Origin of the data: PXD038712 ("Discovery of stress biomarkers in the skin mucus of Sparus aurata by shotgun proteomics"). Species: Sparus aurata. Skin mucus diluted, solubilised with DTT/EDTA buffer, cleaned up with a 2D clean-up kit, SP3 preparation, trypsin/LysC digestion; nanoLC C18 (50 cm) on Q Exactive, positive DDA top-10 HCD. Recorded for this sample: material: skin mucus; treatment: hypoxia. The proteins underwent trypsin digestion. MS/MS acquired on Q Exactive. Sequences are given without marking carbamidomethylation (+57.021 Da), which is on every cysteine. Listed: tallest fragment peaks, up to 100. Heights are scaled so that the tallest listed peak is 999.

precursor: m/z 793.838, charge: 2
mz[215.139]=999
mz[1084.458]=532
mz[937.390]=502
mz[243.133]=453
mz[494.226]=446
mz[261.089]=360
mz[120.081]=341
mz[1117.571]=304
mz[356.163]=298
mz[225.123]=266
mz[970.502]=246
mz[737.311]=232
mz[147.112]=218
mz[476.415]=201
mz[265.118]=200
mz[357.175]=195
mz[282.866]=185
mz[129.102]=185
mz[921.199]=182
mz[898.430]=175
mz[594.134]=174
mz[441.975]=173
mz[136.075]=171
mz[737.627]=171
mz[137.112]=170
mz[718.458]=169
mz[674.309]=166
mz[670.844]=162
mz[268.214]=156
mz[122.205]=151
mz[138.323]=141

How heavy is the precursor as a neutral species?
The value is 1585.661 Da, the product of (m/z − 1.00728) and 2.

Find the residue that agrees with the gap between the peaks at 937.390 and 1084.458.
Observed 147.068, residue mass 147.068, matched to phenylalanine (F).

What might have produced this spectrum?
ELMEFAENESMEK
Match confidence: confident
Alternative assignments: none found

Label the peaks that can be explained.
y1 +K (147.112), y4 +SME (494.226), y6 +NE (737.311), y8 +AE (937.390), y9 +F (1084.458), b2 +EL (243.133), y1-H2O (129.102), b2-H2O (225.123), b3-H2O (356.163), a2 (215.139), int. ME (261.089), imm F (120.081)

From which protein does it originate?
Methylthioribose-1-phosphate isomerase (MRI1, A0A671TKU8), residues 99 to 111.